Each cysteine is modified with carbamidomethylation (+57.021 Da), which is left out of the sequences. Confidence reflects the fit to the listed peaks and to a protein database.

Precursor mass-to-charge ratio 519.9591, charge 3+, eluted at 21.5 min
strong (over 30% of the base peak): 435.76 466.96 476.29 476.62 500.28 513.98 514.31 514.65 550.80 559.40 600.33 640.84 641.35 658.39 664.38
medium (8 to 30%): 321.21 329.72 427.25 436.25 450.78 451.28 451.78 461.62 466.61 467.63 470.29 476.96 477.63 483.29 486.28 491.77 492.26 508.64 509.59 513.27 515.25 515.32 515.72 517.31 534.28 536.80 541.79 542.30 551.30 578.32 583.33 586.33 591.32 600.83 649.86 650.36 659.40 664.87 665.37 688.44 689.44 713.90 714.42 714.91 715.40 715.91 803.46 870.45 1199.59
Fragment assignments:
m/z 329.72: b5(2+)
m/z 435.76: b7(2+)
m/z 450.78: y8(2+)
m/z 476.29: b12(3+)
m/z 500.28: b8(2+)
m/z 514.31: p-H2O(3+)
m/z 550.80: b9(2+)
m/z 559.40: y5
m/z 600.33: b10(2+)
m/z 641.35: b5-NH3
m/z 658.39: b5
m/z 659.40: b5 iso1
m/z 664.38: b11(2+)
m/z 688.44: y6
m/z 713.90: b12(2+)
m/z 715.40: y12(2+)
m/z 803.46: y7
m/z 870.45: b7
m/z 1199.59: b10
Sequence: KIRMEPDETVKVL (0.99)
PTMs: none
Elemental formula: C68H120N18O21S
Matched intensity: 41%
Protein: UV excision repair protein RAD23 homolog A (RAD23A, P54725)
Residues: 16-28
Organism: Homo sapiens

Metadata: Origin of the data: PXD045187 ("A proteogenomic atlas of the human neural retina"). The material is from Homo sapiens. Proteogenomic atlas of the healthy human neural retina, combining long-read RNA sequencing, whole-genome sequencing and shotgun proteomics to find novel transcript and protein isoforms. Neural retina from three donors without visual impairment was digested with several proteases to maximise coverage and searched against a custom database of predicted novel open reading frames. Conditions of this sample: material: neural retina; clinical group: healthy (no visual impairment). Digestion protease: chymotrypsin. Run on timsTOF Pro 2. Low-resolution MS/MS; allow 0.5 m/z on fragment masses.